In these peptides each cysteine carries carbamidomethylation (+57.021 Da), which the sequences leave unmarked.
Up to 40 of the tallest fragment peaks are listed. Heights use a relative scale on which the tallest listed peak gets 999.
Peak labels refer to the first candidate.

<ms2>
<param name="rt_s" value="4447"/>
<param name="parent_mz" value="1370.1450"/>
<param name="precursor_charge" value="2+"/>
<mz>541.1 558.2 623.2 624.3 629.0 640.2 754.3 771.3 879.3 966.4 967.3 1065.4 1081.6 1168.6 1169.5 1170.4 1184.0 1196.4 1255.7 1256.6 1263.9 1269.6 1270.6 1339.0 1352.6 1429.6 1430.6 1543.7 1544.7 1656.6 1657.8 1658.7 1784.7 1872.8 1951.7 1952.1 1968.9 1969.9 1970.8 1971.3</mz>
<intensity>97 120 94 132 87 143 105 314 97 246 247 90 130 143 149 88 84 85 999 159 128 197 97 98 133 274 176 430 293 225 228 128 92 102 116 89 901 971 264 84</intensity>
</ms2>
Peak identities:
y5 623.2
y9 966.4
y10 +D 1081.6
y11 +S 1168.6
y12 +T 1269.6
y13 +C 1429.6
y14 +N 1543.7
y15 +L 1656.6
y16 +Q 1784.7
y18 +PS 1968.9
b5 558.2
b7 +VN 771.3
b5-NH3 541.1
b6-NH3 640.2
b7-NH3 754.3
b10-H2O 1065.4
y12 iso1 1270.6
y13 iso1 1430.6
y14 iso1 1544.7
y15 iso1 1657.8
y18 iso1 1969.9
Best hit: VNCALVNPSQLNCTSDSGAQFTLSR
Conf.: 99%
Theoretical neutral mass: 2738.2752 Da
Precursor error: +0.1 ppm
Intensity explained: 62%
Bond coverage: 11 of 24
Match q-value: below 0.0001
Measured neutral mass: 2738.275 Da

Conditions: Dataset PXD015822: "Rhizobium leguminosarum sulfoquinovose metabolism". The sample derives from Rhizobium cf. leguminosarum. Sample conditions: material: whole cell lysate; treatment: sulfoquinovose. Protein cleavage by trypsin. Acquisition details: instrument LTQ Orbitrap Elite, fragmentation CID. The fragment scans are low resolution (about ±0.5 m/z).